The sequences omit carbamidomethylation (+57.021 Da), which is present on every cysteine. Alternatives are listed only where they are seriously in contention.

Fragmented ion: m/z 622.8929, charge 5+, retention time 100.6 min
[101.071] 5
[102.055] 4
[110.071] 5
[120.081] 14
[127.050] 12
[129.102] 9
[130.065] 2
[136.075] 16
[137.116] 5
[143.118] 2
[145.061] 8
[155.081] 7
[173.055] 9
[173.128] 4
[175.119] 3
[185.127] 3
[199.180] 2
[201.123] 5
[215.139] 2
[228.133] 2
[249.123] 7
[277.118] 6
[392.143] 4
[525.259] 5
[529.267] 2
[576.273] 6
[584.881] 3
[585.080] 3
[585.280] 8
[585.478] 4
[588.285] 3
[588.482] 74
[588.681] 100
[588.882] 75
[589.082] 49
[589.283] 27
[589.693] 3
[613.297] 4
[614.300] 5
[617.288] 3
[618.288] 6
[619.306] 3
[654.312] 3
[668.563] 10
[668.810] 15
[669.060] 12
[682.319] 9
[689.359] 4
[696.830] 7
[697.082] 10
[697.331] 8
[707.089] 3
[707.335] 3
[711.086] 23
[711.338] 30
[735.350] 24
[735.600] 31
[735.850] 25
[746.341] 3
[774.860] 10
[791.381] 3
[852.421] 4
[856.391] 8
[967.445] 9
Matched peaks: imm(Q) at 101.071, imm(E) at 102.055, imm(Y) at 136.075, a2 at 145.061, b2 at 173.055, y1 at 175.119, y9^2 at 525.259, y27^5 at 588.482, y27^5 iso1 at 588.681, y27^5 iso2 at 588.882, y27^5 iso3 at 589.082, y11^2 at 618.288, y13^2 at 682.319, y15^2 at 774.860, y16^2 at 856.391
Matches:
1. GDPGLGERDWTSKYGQGAGEGSTREWASR - 0.90
PTMs: none
Chemical formula: C131H196N42O47
Calculated mass: 3109.4238 Da
Matched intensity: 49%
Organism: Homo sapiens

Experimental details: Derived from Homo sapiens. Sample conditions: material: prostate tissue (FFPE radical prostatectomy); extract: whole cell protein extract, SAX fractionated; method: Super-SILAC spike-in reference, Q Exactive. The protein sample was treated with trypsin for digestion. The technique used to fragment the peptides was HCD.